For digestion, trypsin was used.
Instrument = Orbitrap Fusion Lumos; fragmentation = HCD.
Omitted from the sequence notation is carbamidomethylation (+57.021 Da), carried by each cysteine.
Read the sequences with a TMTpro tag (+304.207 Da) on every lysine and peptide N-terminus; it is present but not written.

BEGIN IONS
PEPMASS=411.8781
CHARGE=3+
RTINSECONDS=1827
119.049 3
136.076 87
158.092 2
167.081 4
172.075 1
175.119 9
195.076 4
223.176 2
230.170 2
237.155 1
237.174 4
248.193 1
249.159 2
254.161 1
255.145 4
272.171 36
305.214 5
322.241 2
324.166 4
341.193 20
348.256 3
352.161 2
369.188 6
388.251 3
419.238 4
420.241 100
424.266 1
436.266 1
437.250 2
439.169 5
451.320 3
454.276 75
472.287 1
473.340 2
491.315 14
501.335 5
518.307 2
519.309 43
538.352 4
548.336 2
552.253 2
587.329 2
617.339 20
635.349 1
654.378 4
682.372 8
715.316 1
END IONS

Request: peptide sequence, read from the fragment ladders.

Converting the precursor at m/z 411.8781 (3+) to neutral mass gives 1232.612 Da.

y ladder as read from the C-terminus, with water plus a proton (19.018) as the base:
y1 175.119: +156.101 = R
y2 272.171: +97.052 = P
y3 439.169: +166.998 = S(+79.97)
y4 552.253: +113.084 = L/I
y5 715.316: +163.063 = Y
MH+ - last y ion: 518.30 = a gap (could be D + V, after taking off the terminal +304.21, in either order)

Reading the b ions from the N-terminus, with a proton (1.007) as the start:
b1 420.241: +419.234 = D with the terminal +304.21
b2 519.309: +99.068 = V
b3 682.372: +163.063 = Y

The matching sequence is DVYLS(ph)PR, which has a calculated mass of 1232.613 Da. The mass differences alone cannot distinguish L from I.

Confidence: 0.99
Explained peaks:
136.08 → imm. Y
158.09 → y1-NH3
175.12 → y1
254.16 → y2-H2O
255.15 → y2-NH3
272.17 → y2
305.21 → cleaved tag
341.19 → y3-H3PO4
420.24 → b1
439.17 → y3
454.28 → y4-H3PO4
491.32 → a2
519.31 → b2
552.25 → y4
617.34 → y5-H3PO4
654.38 → a3
682.37 → b3
715.32 → y5